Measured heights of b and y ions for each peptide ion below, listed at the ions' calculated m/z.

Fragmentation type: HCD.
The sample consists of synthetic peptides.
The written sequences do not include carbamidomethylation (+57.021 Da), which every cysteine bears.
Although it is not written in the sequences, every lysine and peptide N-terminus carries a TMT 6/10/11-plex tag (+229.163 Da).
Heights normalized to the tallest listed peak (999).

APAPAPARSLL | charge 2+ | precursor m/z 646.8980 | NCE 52
[
132.102:40 y1
245.186:30 y2
301.207:999 b1
398.260:210 b2
448.272:20 y9 2+
469.297:909 b3
481.293:50 b8 2+
488.319:50 y4
559.356:50 y5
566.350:80 b4
637.387:320 b5
656.409:210 y6
727.446:50 y7
805.477:30 b7
824.499:110 y8
895.536:30 y9
992.589:110 y10
]

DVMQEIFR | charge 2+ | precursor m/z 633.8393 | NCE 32
[
175.119:619 y1
322.187:90 y2
345.197:340 b1
435.271:360 y3
444.266:190 b2
564.314:60 y4
575.306:250 b3
692.373:90 y5
703.365:270 b4
823.413:190 y6
832.407:999 b5
922.482:470 y7
945.491:549 b6
1092.560:260 b7
]

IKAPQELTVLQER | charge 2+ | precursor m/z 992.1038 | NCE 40
[
175.119:648 y1
304.162:74 y2
343.254:404 b1
432.220:74 y3
545.304:181 y4
563.355:595 b6 2+
619.897:457 b7 2+
642.351:106 y11 2+
670.421:861 b8 2+
700.512:999 b2
719.955:181 b9 2+
745.420:170 y6
771.549:563 b3
776.497:106 b10 2+
820.980:191 y12 2+
858.504:340 y7
987.547:85 y8
996.661:74 b5
1125.703:276 b6
1212.658:893 y10
1238.787:170 b7
1283.695:372 y11
1339.835:128 b8
1438.903:85 b9
1640.953:159 y12
1809.089:117 b12
]

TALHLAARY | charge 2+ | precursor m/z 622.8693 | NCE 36
[
182.081:170 y1
326.703:999 b4 2+
331.218:340 b1
383.245:420 b5 2+
402.255:440 b2
418.763:350 b6 2+
454.282:270 b7 2+
480.257:140 y4
515.339:949 b3
532.332:450 b8 2+
593.341:300 y5
652.398:849 b4
730.399:390 y6
765.482:310 b5
836.519:220 b6
843.484:260 y7
907.556:110 b7
914.521:599 y8
]

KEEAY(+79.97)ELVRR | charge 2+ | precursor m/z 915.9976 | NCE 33
[
175.119:999 y1
331.220:60 y2
430.288:60 y3
543.373:140 y4
587.428:260 b1
701.357:70 b7 2+
716.471:200 b2
750.891:80 b8 2+
828.942:470 b9 2+
845.513:490 b3
986.482:100 y7
1115.525:90 y8
1244.567:110 y9
1288.623:100 b6
1500.775:90 b8
1656.876:240 b9
]

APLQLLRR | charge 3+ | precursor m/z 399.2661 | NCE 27
[
166.114:30 y2 2+
175.119:689 y1
222.656:60 y3 2+
279.198:110 y4 2+
301.207:869 b1
331.220:70 y2
343.227:120 y5 2+
398.260:110 b2
444.304:170 y3
448.295:360 y7 2+
511.344:999 b3
557.388:120 y4
639.403:210 b4
685.447:30 y5
752.487:50 b5
865.571:20 b6
]

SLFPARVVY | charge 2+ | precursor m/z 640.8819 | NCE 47
[
182.081:60 y1
281.150:30 y2
317.202:490 b1
430.286:789 b2
451.276:180 b6 2+
500.811:20 b7 2+
577.355:999 b3
607.356:20 y5
674.407:30 b4
704.409:110 y6
745.445:120 b5
851.477:40 y7
964.561:40 y8
]

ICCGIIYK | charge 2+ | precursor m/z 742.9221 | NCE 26
[
343.254:999 b1
376.276:629 y1
503.285:220 b2
539.339:799 y2
571.799:50 y7 2+
652.423:500 y3
663.316:230 b3
720.337:110 b4
765.507:110 y4
822.529:370 y5
833.421:509 b5
946.505:619 b6
982.559:260 y6
1109.568:360 b7
1142.590:949 y7
]